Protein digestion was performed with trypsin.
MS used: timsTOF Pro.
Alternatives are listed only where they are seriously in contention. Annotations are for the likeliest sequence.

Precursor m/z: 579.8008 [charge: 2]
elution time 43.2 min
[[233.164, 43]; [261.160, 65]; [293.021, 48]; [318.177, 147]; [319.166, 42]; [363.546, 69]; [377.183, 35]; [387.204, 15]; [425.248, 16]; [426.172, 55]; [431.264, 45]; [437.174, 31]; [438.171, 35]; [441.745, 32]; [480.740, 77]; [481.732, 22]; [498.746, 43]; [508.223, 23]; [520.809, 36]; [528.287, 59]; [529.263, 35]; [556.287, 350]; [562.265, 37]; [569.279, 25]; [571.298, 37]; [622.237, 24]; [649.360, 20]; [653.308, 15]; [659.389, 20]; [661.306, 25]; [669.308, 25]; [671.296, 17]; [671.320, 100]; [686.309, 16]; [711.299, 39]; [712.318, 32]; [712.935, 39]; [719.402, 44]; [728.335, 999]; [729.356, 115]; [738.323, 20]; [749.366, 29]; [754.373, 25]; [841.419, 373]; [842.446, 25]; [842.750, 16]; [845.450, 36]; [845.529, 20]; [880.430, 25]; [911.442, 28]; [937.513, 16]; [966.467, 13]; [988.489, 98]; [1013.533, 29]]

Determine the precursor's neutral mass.
1157.587 Da. Working: subtract the proton mass 1.00728 from the m/z, then multiply by 2.

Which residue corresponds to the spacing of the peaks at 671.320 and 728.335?
The distance between the peaks is 57.015, which fits the residue mass of glycine (G), 57.021.

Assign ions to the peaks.
* 728.335 = y6
* 841.419 = y7
* 556.287 = y4
* 318.177 = b3
* 671.320 = y5
* 988.489 = y8
* 261.160 = internal LF
* 431.264 = b4
* 233.164 = internal LF-CO
* 653.308 = y5-H2O
* 966.467 = b9-H2O

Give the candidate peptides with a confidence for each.
- GLFLGDYFAR (99%)

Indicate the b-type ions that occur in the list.
b3 and b4.

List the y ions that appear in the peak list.
y4, y5, y6, y7 and y8.

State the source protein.
Dcp, peptidyl-dipeptidase Dcp (dcp, Q578Z9), residues 411 to 420.

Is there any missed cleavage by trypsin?
Zero.